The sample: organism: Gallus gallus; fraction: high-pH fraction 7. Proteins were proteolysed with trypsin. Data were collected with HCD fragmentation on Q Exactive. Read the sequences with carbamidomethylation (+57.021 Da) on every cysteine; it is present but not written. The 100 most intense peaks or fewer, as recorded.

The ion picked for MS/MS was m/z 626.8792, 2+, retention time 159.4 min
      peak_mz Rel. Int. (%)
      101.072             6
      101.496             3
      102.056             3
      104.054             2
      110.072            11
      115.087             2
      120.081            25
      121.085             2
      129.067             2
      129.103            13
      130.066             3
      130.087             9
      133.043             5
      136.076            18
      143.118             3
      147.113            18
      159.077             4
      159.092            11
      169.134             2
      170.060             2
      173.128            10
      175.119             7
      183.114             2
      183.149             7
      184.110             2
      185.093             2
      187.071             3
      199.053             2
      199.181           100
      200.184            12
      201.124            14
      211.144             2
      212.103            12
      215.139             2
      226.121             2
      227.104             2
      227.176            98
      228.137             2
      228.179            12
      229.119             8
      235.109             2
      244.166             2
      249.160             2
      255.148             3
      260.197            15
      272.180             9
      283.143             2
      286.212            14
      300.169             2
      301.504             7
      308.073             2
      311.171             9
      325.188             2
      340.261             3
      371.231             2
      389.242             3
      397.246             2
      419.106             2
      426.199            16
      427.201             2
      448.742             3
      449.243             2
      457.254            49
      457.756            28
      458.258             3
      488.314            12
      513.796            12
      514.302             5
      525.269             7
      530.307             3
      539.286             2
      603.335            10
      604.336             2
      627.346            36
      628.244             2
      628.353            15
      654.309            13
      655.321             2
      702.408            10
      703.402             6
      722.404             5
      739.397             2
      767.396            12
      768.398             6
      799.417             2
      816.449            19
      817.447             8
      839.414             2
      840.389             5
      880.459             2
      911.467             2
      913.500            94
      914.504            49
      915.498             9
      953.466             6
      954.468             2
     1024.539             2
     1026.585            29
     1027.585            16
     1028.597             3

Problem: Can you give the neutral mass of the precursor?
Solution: From (m/z − 1.00728) × 2 we get 1251.744 Da.

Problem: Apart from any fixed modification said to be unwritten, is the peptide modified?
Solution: Yes, this peptide carries deamidation on Q9.

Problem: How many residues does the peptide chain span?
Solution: The peptide has 11 residues.

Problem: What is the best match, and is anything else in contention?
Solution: LILPNVDVQ[Deamidated]LK (secure)

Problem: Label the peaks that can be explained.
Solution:
147.113  y1
260.197  y2
389.242  y3
488.314  y4
603.335  y5
702.408  y6
816.449  y7
913.500  y8
457.254  y8^2+
1026.585  y9
513.796  y9^2+
227.176  b2
340.261  b3
129.103  y1-H2O
130.087  y1-NH3
371.231  y3-H2O
799.417  y7-NH3
448.742  y8-NH3^2+
199.181  a2
183.149  internal-LP-CO
184.110  internal-PN-CO
201.124  internal-VQ[Deamidated]-CO
211.144  internal-LP
212.103  internal-PN
229.119  internal-VQ[Deamidated]
311.171  internal-PNV
325.188  internal-LPN
426.199  internal-PNVD
525.269  internal-PNVDV
654.309  internal-PNVDVQ[Deamidated]
200.184  a2 M+1
228.179  b2 M+1
427.201  internal-PNVD M+1
449.243  y8-NH3^2+ M+1
457.756  y8^2+ M+1
458.258  y8^2+ M+2
514.302  y9^2+ M+1
604.336  y5 M+1
817.447  y7 M+1
914.504  y8 M+1
1027.585  y9 M+1
1028.597  y9 M+2

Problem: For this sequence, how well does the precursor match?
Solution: theoretical_mz=626.8792; error=0.0 ppm.

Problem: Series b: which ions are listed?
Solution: b2 and b3.

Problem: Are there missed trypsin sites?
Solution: The peptide contains none.

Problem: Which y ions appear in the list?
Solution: y1, y2, y3, y4, y5, y6, y7, y8 and y9.